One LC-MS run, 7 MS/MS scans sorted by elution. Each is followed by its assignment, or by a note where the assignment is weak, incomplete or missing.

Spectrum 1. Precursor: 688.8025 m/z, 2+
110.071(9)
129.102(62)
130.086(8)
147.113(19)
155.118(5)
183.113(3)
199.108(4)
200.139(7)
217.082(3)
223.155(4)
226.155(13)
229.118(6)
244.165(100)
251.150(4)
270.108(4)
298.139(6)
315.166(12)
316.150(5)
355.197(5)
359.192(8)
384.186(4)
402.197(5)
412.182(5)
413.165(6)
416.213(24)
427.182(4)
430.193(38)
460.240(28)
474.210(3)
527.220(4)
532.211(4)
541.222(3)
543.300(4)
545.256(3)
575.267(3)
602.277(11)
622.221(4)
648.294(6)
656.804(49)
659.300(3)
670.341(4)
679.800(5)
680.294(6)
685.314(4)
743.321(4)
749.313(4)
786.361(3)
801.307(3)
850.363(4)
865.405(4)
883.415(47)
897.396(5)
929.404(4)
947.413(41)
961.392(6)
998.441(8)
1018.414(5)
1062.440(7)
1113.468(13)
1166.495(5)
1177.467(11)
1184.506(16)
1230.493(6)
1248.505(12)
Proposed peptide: KADDPTM[+15.9949]GEGPDK
Conf.: 99%
Elemental formula: C55H89N15O24S | Share of listed intensity explained: 67%
Peak annotations: 147.11 -> y1+, 359.19 -> y3+, 416.21 -> y4+, 545.26 -> y5+, 602.28 -> y6+, 749.31 -> y7+, 850.36 -> y8+, 947.41 -> y9+, 474.21 -> y9++, 1062.44 -> y10+, 1177.47 -> y11+, 1248.51 -> y12+, 200.14 -> b2+, 315.17 -> b3+, 430.19 -> b4+, 961.39 -> b9+, 1018.41 -> b10+, 1230.49 -> b12+, 129.10 -> y1-H2O+, 130.09 -> y1-NH3+, 685.31 -> y7-CH4SO+, 786.36 -> y8-CH4SO+, 883.42 -> y9-CH4SO+, 929.40 -> y9-H2O+, 998.44 -> y10-CH4SO+, 1113.47 -> y11-CH4SO+, 1184.51 -> y12-CH4SO+, 183.11 -> b2-NH3+, 298.14 -> b3-NH3+, 412.18 -> b4-H2O+, 413.17 -> b4-NH3+, 897.40 -> b9-CH4SO+, 1166.50 -> b12-CH4SO+, 402.20 -> a4+, 656.80 -> parent-CH4SO++, 679.80 -> parent-H2O++, 680.29 -> parent-NH3++, 270.11 -> internal-GPD, 532.21 -> internal-PTM[+15.9949]GE

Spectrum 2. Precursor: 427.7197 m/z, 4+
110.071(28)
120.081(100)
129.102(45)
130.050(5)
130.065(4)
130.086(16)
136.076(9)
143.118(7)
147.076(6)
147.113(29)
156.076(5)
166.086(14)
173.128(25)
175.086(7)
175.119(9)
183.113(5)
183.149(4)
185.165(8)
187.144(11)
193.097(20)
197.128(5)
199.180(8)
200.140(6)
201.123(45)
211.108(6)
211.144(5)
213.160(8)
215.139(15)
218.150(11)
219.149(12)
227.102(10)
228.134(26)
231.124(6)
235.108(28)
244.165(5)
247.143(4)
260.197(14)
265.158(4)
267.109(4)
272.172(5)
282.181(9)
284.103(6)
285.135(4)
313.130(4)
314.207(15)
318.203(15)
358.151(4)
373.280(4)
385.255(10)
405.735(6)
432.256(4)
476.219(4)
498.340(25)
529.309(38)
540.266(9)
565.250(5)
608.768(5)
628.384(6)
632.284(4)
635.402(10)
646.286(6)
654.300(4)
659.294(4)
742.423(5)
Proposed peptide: no reliable match

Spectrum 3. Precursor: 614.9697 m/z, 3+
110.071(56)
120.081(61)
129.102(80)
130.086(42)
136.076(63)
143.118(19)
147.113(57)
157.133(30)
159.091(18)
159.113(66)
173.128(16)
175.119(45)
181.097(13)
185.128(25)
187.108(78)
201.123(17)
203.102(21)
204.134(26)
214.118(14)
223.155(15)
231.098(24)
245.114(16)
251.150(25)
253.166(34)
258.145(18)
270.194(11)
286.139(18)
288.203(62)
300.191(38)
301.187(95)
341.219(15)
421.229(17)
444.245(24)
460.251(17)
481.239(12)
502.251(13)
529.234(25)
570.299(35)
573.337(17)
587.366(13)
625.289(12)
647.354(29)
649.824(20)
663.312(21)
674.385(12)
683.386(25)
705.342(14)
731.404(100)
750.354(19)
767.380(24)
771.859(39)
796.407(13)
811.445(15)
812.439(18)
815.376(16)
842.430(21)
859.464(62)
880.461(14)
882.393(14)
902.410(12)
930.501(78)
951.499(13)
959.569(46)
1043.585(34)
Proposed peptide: TELHIPNVDLKEDPGK with a calcium ion in place of two protons (+37.947 Da); the site is not settled
Conf.: 90%
Peak annotations: 147.11 -> y1+, 204.13 -> y2+, 301.19 -> y3+, 625.29 -> y11++, 750.35 -> y13++, 231.10 -> b2+, 481.24 -> b4+, 529.23 -> b9++, 649.82 -> b11++, 771.86 -> b13++, 129.10 -> y1-H2O+, 130.09 -> y1-NH3+, 187.11 -> y2-NH3+, 705.34 -> b12-H2O++, 203.10 -> a2+, 110.07 -> Imm-H

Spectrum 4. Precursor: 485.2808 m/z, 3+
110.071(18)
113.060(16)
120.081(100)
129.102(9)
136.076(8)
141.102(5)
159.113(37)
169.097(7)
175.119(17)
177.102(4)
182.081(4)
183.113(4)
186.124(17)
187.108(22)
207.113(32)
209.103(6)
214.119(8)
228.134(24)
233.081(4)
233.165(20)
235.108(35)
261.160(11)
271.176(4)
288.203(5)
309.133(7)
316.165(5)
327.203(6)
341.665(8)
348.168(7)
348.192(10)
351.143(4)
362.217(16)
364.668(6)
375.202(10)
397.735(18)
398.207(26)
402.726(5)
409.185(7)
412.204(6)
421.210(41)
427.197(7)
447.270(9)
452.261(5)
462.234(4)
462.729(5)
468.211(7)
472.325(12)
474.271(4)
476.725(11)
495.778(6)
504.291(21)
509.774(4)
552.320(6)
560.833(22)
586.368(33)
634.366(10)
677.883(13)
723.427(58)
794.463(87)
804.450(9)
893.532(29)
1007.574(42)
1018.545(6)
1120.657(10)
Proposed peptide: VSFLNVAHNAILR
Conf.: 99%
Elemental formula: C66H108N20O17 | Share of listed intensity explained: 78%
Peak annotations: 175.12 -> y1+, 288.20 -> y2+, 472.33 -> y4+, 586.37 -> y5+, 723.43 -> y6+, 362.22 -> y6++, 794.46 -> y7+, 397.74 -> y7++, 893.53 -> y8+, 447.27 -> y8++, 1007.57 -> y9+, 504.29 -> y9++, 1120.66 -> y10+, 560.83 -> y10++, 634.37 -> y11++, 677.88 -> y12++, 452.26 -> y12+++, 187.11 -> b2+, 271.18 -> y2-NH3+, 495.78 -> y9-NH3++, 552.32 -> y10-NH3++, 169.10 -> b2-H2O+, 316.17 -> b3-H2O+, 159.11 -> a2+, 186.12 -> internal-NV-CO, 207.11 -> internal-SF-CO, 209.10 -> internal-AH, 214.12 -> internal-NV, 228.13 -> internal-LN, 233.17 -> internal-FL-CO, 235.11 -> internal-SF, 261.16 -> internal-FL, 327.20 -> internal-LNV, 348.19 -> internal-SFL, 375.20 -> internal-FLN, 462.23 -> internal-SFLN, 474.27 -> internal-FLNV, 110.07 -> Imm-H, 120.08 -> Imm-F

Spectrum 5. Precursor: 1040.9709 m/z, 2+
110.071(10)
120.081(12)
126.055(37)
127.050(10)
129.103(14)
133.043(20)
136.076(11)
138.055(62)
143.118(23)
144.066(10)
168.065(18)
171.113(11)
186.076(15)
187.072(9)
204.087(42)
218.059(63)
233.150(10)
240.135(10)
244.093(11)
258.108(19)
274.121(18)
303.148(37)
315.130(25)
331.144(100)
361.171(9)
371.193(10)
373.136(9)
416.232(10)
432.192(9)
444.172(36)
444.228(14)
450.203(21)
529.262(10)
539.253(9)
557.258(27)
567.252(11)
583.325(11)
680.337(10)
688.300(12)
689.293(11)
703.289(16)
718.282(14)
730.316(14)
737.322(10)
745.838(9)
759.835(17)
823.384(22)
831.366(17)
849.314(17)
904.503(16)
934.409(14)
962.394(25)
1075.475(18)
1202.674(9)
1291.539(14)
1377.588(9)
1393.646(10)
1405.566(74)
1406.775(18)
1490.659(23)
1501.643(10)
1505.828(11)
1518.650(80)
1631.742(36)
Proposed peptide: ADQELMTYSHDNIIC[+57.0215]GIT
Conf.: 99%
Elemental formula: C87H137N23O32S2 | Share of listed intensity explained: 47%
Peak annotations: 233.15 -> y2+, 450.20 -> y4+, 1393.65 -> y12+, 187.07 -> b2+, 315.13 -> b3+, 444.17 -> b4+, 557.26 -> b5+, 688.30 -> b6+, 1291.54 -> b11+, 1405.57 -> b12+, 703.29 -> b12++, 1518.65 -> b13+, 759.84 -> b13++, 1631.74 -> b14+, 432.19 -> y4-H2O+, 539.25 -> b5-H2O+, 529.26 -> a5+, 1490.66 -> a13+, 331.14 -> internal-IC[+57.0215]G, 371.19 -> internal-QEL, 373.14 -> internal-DQE, 444.23 -> internal-IIC[+57.0215]G, 110.07 -> Imm-H, 133.04 -> Imm-C(cam), 136.08 -> Imm-Y

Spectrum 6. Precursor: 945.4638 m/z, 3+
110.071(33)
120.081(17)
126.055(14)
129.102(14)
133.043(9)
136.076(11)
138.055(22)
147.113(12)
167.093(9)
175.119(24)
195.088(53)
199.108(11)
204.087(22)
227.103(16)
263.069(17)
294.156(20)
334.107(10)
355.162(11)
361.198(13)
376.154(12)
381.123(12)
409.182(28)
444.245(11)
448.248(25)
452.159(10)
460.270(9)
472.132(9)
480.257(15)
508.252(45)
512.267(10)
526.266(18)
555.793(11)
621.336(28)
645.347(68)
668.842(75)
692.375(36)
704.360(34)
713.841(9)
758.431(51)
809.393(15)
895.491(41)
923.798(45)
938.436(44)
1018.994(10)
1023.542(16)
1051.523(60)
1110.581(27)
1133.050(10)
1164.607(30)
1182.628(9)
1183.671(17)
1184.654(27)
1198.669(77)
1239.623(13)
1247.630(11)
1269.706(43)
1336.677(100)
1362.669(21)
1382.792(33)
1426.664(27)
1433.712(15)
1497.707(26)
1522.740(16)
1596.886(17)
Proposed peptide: VYRDFQELLM[+15.9949]DAPESQHLGQVWR picked at isotope +1
Conf.: 99%
Elemental formula: C126H189N35O38S | Share of listed intensity explained: 60%
Peak annotations: 175.12 -> y1+, 361.20 -> y2+, 460.27 -> y3+, 645.35 -> y5+, 758.43 -> y6+, 895.49 -> y7+, 448.25 -> y7++, 1023.54 -> y8+, 1110.58 -> y9+, 555.79 -> y9++, 1239.62 -> y10+, 1336.68 -> y11+, 668.84 -> y11++, 704.36 -> y12++, 1522.74 -> y13+, 809.39 -> b6+, 938.44 -> b7+, 1051.52 -> b8+, 526.27 -> b8++, 1164.61 -> b9+, 1426.66 -> b11+, 713.84 -> b11++, 1497.71 -> b12+, 1362.67 -> b11-CH4SO+, 1433.71 -> b12-CH4SO+, 923.80 -> parent-CH4SO+++, 199.11 -> internal-PE-CO, 227.10 -> internal-PE, 263.07 -> internal-M[+15.9949]D, 334.11 -> internal-M[+15.9949]DA, 376.15 -> internal-LM[+15.9949]D, 110.07 -> Imm-H, 120.08 -> Imm-F, 136.08 -> Imm-Y

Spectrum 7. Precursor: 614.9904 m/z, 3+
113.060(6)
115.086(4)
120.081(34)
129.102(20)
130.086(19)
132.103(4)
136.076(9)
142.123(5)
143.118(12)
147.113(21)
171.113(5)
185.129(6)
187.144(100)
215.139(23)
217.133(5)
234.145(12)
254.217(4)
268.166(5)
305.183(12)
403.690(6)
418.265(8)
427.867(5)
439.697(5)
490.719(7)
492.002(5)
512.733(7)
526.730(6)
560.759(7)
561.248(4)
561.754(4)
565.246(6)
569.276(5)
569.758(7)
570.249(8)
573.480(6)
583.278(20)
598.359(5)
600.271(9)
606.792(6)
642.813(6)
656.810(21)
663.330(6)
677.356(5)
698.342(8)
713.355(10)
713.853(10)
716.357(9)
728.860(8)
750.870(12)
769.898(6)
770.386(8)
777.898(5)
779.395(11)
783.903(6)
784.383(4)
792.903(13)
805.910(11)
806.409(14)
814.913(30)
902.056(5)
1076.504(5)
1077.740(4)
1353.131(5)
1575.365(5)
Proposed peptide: TLATLNPESSLFIIASK with a calcium ion in place of two protons (+37.947 Da); the site is not settled
Conf.: 40%
Peak annotations: 147.11 -> y1+, 234.15 -> y2+, 305.18 -> y3+, 418.27 -> y4+, 779.40 -> y14++, 814.91 -> y15++, 215.14 -> b2+, 129.10 -> y1-H2O+, 130.09 -> y1-NH3+, 606.79 -> y11-NH3++, 663.33 -> y12-H2O++, 770.39 -> y14-H2O++, 805.91 -> y15-H2O++, 268.17 -> b3-H2O+, 187.14 -> a2+, 185.13 -> internal-LA, 120.08 -> Imm-F, 806.41 -> y15-H2O++ iso1

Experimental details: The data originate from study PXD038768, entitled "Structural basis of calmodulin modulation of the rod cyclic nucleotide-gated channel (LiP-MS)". The sample derives from Bos taurus. Limited proteolysis coupled to mass spectrometry (LiP-MS) was used to map structural changes in the rod cyclic nucleotide-gated channel when it binds calmodulin, directly in native bovine rod outer segment membranes. Membrane suspensions were incubated with increasing amounts of calmodulin (0-3 ug) and briefly digested with proteinase K (LiP), or mock-treated with water as trypsin-only controls, in quadruplicates. Conditions of this sample: material: rod outer segment membranes. Proteins were subjected to digestion with trypsin. Spectra were acquired by HCD fragmentation; the instrument was Orbitrap Exploris 480.